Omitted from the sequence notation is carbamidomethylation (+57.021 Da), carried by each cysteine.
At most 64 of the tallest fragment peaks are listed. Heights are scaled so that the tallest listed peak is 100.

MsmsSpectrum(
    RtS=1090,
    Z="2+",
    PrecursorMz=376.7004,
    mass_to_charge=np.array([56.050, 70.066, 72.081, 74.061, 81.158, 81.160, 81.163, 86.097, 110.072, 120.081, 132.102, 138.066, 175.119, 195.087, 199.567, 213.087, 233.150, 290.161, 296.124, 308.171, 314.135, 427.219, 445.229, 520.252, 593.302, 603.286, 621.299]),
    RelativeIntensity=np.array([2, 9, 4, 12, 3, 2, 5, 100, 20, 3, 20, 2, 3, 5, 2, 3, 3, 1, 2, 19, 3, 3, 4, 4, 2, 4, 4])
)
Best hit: LGHPDTL [medium, 80%]
Neutral mass: 751.386 Da
Marked peaks:
* 70.066 = immonium P
* 74.061 = immonium T
* 86.097 = immonium L/I
* 110.072 = immonium H
* 132.102 = y1
* 195.087 = internal-GH
* 213.087 = internal-PD
* 233.150 = y2
* 290.161 = b3-H2O
* 296.124 = internal-PDT-H2O
* 308.171 = b3
* 314.135 = internal-PDT
* 427.219 = y4-H2O
* 445.229 = y4
* 520.252 = b5
* 593.302 = a6
* 603.286 = b6-H2O
* 621.299 = b6

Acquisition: organism=Homo sapiens. Neutrophils in RPMI with 2% AB serum stimulated 4 h; NETs released by micrococcal nuclease, captured on Strataclean beads, on-bead trypsin digestion; nanoLC C18 1 h gradient, Q Exactive HF positive DDA top-10 HCD, label-free quantification. The sample: material: neutrophil extracellular trap proteins (nuclease-released); treatment: A23187 (calcium ionophore); dose: 3.8 µM; time: 4 h stimulation; medium: RPMI 1640 with 2% human AB serum. Proteolysis: trypsin.